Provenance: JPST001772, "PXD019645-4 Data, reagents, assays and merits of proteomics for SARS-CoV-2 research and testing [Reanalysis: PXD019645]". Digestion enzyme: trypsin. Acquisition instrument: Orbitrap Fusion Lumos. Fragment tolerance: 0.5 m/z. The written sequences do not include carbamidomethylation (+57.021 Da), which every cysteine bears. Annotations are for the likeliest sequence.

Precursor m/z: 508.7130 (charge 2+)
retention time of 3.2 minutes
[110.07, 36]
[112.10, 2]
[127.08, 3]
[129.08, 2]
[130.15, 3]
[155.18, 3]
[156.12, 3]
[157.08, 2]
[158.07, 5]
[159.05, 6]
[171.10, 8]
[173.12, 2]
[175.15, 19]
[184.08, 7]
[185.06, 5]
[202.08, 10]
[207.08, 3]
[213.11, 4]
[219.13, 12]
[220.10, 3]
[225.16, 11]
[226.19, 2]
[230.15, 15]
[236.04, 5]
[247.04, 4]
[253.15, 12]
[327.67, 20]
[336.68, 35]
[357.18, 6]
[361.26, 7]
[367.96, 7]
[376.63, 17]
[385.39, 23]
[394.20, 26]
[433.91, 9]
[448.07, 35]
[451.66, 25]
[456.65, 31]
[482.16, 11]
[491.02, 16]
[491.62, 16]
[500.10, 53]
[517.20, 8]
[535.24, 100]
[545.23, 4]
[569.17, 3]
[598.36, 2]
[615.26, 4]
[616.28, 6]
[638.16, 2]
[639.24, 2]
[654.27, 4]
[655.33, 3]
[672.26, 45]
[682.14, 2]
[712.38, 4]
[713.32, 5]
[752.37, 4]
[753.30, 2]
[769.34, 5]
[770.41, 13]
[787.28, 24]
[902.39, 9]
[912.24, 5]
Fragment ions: {"175.15": "y1", "361.26": "y2", "448.07": "y3", "535.24": "y4", "672.26": "y5", "336.68": "y5²⁺", "787.28": "y6", "394.20": "y6²⁺", "902.39": "y7", "451.66": "y7²⁺", "230.15": "b2", "482.16": "b4", "569.17": "b5", "158.07": "y1-NH3", "517.20": "y4-H2O", "654.27": "y5-H2O", "327.67": "y5-H2O²⁺", "769.34": "y6-H2O", "385.39": "y6-H2O²⁺", "213.11": "b2-NH3", "638.16": "b6-H2O", "202.08": "a2", "500.10": "precursor-H2O²⁺", "110.07": "imm. H", "159.05": "imm. W"}
Peptide call: NDDHSSWR - 99%
Chemical formula: C41H57N15O16
Theoretical neutral mass: 1015.4108 Da
Mass error: +0.7 ppm
Share of listed intensity explained: 68%
Cleavages seen: 7 of 7
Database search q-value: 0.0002